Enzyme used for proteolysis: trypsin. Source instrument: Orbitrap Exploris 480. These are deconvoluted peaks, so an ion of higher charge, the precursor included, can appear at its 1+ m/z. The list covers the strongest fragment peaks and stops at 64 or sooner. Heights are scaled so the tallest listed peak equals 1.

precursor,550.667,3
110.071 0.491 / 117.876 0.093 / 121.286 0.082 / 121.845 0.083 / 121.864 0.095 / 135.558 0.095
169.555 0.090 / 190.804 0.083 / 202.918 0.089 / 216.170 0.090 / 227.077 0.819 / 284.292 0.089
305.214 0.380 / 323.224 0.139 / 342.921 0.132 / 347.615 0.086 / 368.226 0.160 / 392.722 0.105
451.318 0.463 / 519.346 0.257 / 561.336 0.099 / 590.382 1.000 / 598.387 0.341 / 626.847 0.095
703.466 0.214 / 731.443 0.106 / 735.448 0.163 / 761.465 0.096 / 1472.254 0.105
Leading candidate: (tmtpro)-ITAIPDHFK(tmtpro), 99%
Modifications: a TMTpro tag on the N-terminus and a TMTpro tag on K9
Matched intensity: 57%
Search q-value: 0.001
Assignments:
m/z 110.07: Imm-H
m/z 305.21: tag ion
m/z 368.23: y3²⁺
m/z 451.32: y1
m/z 519.35: b2
m/z 590.38: b3
m/z 598.39: y2
m/z 703.47: b4
m/z 735.45: y3